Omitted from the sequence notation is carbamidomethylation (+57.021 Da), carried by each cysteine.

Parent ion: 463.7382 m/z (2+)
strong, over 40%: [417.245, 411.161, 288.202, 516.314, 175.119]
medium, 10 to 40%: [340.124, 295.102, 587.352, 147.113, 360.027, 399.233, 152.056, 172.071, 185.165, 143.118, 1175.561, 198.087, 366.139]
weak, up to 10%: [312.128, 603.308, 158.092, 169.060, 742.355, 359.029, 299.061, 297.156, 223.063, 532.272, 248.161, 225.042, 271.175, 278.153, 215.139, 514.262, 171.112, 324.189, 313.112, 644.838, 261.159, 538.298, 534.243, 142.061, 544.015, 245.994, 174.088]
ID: [Gln->pyro-Glu]-QGGNAVEIR (confidence 99%)
Modifications: cyclisation to pyroglutamate on the N-terminus
Mass error: +0.1 ppm
Backbone bonds with an ion: 6 of 8
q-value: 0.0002
Measured neutral mass: 925.462 Da
Fragment assignments: 143.118 = int AV-CO | 158.092 = y1-NH3 | 169.060 = b2 | 171.112 = int AV | 172.071 = int GN | 175.119 = y1 | 198.087 = a3 | 271.175 = y2-NH3 | 288.202 = y2 | 312.128 = a4 | 340.124 = b4 | 399.233 = y3-H2O | 411.161 = b5 | 417.245 = y3 | 516.314 = y4 | 587.352 = y5

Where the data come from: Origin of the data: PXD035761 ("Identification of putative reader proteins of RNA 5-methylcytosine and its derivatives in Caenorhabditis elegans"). Sample species: Caenorhabditis elegans. Sample details: material: whole worm lysate, RNA bait pulldown; time: gravid adult; medium: NGM plates with E. coli HB101. The enzyme used for digestion was trypsin. MS instrument: Q Exactive. The software merged each recognised isotope cluster into one peak at charge 1.